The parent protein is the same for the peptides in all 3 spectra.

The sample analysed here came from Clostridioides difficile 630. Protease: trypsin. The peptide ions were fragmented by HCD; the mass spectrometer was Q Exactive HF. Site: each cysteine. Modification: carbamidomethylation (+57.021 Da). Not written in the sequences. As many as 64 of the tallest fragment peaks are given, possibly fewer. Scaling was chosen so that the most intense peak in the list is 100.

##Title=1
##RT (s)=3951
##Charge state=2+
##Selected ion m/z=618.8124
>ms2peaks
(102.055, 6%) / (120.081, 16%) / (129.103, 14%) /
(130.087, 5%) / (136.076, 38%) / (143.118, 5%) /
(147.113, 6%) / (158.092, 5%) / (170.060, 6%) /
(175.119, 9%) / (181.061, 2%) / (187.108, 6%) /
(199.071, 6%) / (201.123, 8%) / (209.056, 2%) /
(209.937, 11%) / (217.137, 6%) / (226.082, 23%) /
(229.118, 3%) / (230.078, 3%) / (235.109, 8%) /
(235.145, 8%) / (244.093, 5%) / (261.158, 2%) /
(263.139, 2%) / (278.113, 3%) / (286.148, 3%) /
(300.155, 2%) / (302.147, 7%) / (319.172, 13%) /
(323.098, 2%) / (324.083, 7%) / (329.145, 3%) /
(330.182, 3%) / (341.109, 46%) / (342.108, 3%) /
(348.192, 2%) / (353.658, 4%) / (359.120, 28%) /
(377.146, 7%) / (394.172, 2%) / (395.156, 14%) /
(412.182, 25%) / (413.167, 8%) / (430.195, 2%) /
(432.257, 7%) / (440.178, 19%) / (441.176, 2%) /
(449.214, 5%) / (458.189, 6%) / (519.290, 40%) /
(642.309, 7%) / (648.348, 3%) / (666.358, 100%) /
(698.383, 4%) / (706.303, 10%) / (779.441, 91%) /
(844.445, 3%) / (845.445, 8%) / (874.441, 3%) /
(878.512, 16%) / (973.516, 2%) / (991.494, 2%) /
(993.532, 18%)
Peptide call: ENDVIFSISGR
Est. probability: 99%
Fragment assignments: a1 (102.06), imm(F) (120.08), y1-NH3 (158.09), y1 (175.12), int. SI (201.12), b2-H2O (226.08), int. ND (230.08), int. FS (235.11), b2 (244.09), int. IF (261.16), y3-NH3 (302.15), y3 (319.17), int. NDV (329.15), int. IFS-H2O (330.18), b3-H2O (341.11), int. IFS (348.19), b3 (359.12), a4 (430.20), y4 (432.26), b4-H2O (440.18), b4 (458.19), y5 (519.29), y6-H2O (648.35), y6 (666.36), y7 (779.44), y8 (878.51), y9 (993.53)

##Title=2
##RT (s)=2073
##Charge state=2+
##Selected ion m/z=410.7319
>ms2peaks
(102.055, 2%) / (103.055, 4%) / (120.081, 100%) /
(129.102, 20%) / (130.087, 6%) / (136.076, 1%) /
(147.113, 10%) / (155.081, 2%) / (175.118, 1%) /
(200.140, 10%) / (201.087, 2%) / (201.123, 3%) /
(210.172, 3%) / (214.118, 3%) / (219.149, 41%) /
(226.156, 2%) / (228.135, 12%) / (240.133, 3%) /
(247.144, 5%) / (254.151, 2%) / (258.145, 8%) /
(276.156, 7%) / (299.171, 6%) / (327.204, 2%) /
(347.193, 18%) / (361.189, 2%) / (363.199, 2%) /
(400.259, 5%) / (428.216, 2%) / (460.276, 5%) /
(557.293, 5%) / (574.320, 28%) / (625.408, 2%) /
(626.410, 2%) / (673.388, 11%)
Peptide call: FVNIAEK
Est. probability: 99%
Fragment assignments: imm(E) (102.06), imm(F) (120.08), y1-H2O (129.10), y1-NH3 (130.09), y1 (147.11), int. NI-CO (200.14), int. AE (201.09), int. VN (214.12), a2 (219.15), int. NI (228.14), b2 (247.14), y2-H2O (258.15), y2 (276.16), int. NIA (299.17), int. VNI (327.20), y3 (347.19), b3 (361.19), int. NIAE (428.22), y4 (460.28), y5-NH3 (557.29), y5 (574.32), y6 (673.39)

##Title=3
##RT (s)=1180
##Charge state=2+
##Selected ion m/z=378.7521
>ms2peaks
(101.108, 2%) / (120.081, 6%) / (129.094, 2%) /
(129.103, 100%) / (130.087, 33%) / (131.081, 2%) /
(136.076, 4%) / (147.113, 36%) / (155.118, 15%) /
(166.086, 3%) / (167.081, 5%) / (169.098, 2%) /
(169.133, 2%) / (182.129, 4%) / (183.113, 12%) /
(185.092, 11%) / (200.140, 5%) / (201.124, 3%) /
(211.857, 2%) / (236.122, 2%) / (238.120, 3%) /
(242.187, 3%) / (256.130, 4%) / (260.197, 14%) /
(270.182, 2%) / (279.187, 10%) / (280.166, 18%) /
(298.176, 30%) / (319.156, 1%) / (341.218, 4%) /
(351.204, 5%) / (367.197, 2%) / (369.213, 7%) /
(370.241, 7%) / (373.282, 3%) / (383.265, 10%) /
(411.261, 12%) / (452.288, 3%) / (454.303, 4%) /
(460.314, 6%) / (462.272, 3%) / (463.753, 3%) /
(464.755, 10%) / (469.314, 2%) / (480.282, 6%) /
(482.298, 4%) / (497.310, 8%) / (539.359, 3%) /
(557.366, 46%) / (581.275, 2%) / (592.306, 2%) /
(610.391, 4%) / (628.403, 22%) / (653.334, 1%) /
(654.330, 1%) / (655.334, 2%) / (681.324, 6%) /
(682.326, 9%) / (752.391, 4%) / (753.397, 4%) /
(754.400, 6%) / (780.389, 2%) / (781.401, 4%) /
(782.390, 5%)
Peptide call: KAPSIIK
Est. probability: 99%
Fragment assignments: a1 (101.11), y1-H2O (129.10), y1-NH3 (130.09), y1 (147.11), int. PS-H2O (167.08), int. AP (169.10), b2-H2O (182.13), b2-NH3 (183.11), int. PS (185.09), b2 (200.14), int. SI (201.12), int. APS-H2O (238.12), y2-H2O (242.19), int. APS (256.13), y2 (260.20), y5-H2O++ (270.18), y5++ (279.19), b3-NH3 (280.17), int. PSI (298.18), b4-NH3 (367.20), int. APSI (369.21), prec-NH3++ (370.24), y3 (373.28), int. PSII (411.26), y4 (460.31), a5 (469.31), b5-NH3 (480.28), b5 (497.31), y5-H2O (539.36), y5 (557.37), b6 (610.39), y6 (628.40)

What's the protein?
Pyridoxal phosphate-dependent transferase (CD630_23820, Q181W7).

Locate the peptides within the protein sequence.
ENDVIFSISGR (15-25), FVNIAEK (169-175), KAPSIIK (401-407).

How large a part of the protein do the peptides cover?
Coverage = 25/419 residues = 6%.